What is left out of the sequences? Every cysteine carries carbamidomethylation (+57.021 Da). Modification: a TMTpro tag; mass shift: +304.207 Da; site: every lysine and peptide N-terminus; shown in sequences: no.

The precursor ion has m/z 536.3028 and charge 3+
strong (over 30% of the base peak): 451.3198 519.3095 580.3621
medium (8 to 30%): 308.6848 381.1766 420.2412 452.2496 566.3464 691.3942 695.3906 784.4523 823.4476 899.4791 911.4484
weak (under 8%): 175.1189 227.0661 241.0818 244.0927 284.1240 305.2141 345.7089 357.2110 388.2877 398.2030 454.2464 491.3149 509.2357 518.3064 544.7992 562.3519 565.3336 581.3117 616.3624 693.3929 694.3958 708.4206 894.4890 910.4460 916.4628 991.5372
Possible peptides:
  DVPPADQEK - 99%
Modifications: only the fixed ones
Elemental formula: C58[13C]14H117N13[15N]4O23
Bond coverage: 8 of 8
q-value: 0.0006
From protein: Serine/threonine-protein phosphatase 2A 56 kDa regulatory subunit gamma isoform (Ppp2r5c, Q60996)
Protein positions: 32-40
Protein's organism: Mus musculus
Measured neutral mass: 1605.887 Da
Order not fixed by the main ion series: none
Labelled peaks:
519.3095 → b2
451.3198 → y1
580.3621 → y2
420.2412 → b1
784.4523 → b5
381.1766 → internal-PPAD
691.3942 → y3-NH3
899.4791 → b6
823.4476 → y4
708.4206 → y3
345.7089 → y3-H2O++
544.7992 → y7++
244.0927 → internal-DQ
305.2141 → cleaved tag
616.3624 → b3
509.2357 → internal-PPADQ
491.3149 → a2
991.5372 → y6
562.3519 → y2-H2O
894.4890 → y5
284.1240 → internal-PAD

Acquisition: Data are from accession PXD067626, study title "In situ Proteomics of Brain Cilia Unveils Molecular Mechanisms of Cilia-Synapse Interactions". The sample originates from Mus musculus. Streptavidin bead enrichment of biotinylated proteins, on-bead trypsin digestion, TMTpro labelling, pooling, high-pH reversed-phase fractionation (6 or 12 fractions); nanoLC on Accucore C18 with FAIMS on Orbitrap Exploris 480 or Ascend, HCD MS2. Sample details: extract: streptavidin-enriched biotinylated proteins; fraction: fraction 3. The proteins were cleaved with trypsin. Fragmented by HCD.